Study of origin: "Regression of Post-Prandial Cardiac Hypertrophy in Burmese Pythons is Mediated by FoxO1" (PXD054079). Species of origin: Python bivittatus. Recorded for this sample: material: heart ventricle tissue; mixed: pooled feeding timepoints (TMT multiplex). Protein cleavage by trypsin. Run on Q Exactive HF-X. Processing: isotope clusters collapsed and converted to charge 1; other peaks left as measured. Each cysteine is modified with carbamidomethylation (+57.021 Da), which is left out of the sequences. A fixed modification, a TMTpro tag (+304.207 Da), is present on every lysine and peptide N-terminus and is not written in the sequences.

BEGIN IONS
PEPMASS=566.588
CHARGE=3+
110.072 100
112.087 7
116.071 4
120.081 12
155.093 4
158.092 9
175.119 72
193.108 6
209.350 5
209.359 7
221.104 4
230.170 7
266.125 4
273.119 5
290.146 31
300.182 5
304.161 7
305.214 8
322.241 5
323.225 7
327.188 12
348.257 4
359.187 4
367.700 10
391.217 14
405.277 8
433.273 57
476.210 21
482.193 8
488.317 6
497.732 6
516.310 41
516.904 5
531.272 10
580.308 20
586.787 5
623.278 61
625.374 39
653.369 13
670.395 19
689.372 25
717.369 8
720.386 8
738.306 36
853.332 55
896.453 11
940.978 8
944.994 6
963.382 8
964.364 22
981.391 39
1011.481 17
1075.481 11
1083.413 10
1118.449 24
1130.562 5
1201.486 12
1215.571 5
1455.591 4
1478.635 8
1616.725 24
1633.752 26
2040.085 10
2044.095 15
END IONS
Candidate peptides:
#1 QM[+15.9949]HQDDFGEDR, 0.99
Elemental formula: C63[13C]7H105N19[15N]2O26S | Calculated monoisotopic mass: 1696.7436 Da | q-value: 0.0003 | Source protein: Elongator complex protein 1 (ELP1, A0A9F2NQY4) | Observed mass: 1696.742 Da | Order not shown by the fragments: G8-E9
Marked peaks:
110.072  immonium H
175.119  y1
623.278  y5
433.273  b1
853.332  y7
516.310  b2-CH4SO
981.391  y8
738.306  y6
290.146  y2
689.372  a3
1118.449  y9
964.364  y8-NH3
476.210  y4
580.308  b2
1011.481  b6-CH4SO
653.369  b3-CH4SO
120.081  immonium F
1201.486  y10-CH4SO
1075.481  b6
896.453  b5-CH4SO
158.092  y1-NH3
405.277  a1
305.214  intact tag
963.382  y8-H2O
482.193  y8-H2O^2+
717.369  b3
112.087  immonium R-NH3
273.119  y2-NH3
1215.571  b8-CH4SO
359.187  b3^2+
266.125  internal-HQ